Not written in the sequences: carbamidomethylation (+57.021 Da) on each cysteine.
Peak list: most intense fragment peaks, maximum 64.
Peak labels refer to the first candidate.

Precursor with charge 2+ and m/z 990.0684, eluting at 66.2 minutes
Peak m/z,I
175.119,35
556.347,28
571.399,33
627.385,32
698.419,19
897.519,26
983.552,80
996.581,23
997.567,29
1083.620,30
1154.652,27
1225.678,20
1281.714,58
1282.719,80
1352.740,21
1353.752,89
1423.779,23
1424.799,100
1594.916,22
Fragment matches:
175.12	y1+
571.40	y5+
983.55	y9+
1281.71	y13+
1352.74	y14+
1423.78	y15+
556.35	b6+
627.39	b7+
698.42	b8+
897.52	b11+
996.58	b12+
1282.72	y13+ 13C
Putative peptide: KGVTGLAAGAAVPAEDIALVR
Probability correct: 75%
Close rivals: KGVTGLAAGAAVPAEDLALVR, probability 15%
The I/L forms fit the peaks equally well.

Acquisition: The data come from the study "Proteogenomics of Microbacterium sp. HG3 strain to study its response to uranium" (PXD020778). The sample was sourced from Microbacterium sp. The study examines the proteome of Microbacterium sp. HG3 exposed to 10 µM uranyl nitrate compared with unexposed control cultures. Samples were taken 30 min, 4 h and 24 h after exposure, and spectra were searched against a protein database derived from the strain's complete genome. Sample details: strain: HG3. The sample was digested using trypsin. Instrument = Q Exactive HF.